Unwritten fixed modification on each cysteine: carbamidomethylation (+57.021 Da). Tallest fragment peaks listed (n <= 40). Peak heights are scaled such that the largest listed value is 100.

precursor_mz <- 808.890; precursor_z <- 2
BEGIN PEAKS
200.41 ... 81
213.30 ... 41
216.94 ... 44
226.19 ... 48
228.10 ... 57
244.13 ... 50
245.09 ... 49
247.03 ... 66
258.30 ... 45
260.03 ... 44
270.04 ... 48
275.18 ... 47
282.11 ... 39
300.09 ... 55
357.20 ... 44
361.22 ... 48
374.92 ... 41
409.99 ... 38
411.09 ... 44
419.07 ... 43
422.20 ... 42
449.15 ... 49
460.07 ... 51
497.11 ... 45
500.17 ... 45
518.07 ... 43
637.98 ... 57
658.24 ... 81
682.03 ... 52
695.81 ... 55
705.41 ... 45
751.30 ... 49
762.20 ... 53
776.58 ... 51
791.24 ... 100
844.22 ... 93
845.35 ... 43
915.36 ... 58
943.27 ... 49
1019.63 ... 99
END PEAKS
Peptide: NIPDSFVWSADHTK (confidence 0.65)
Measured neutral mass: 1615.765 Da
Peak annotations: b2 = 228.10, y4 = 500.17, y6 = 658.24, y7 = 844.22, y7 iso1 = 845.35, y8 = 943.27

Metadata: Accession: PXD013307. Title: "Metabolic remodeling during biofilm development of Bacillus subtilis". Sample organism: Bacillus subtilis subsp. subtilis NCIB 3610 = ATCC 6051 = DSM 10. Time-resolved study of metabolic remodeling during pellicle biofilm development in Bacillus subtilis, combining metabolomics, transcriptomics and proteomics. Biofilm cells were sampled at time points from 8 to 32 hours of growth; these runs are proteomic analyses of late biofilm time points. Cleaved with trypsin. Peptide fragmentation: HCD. Expect fragment mass errors of up to 0.5 m/z.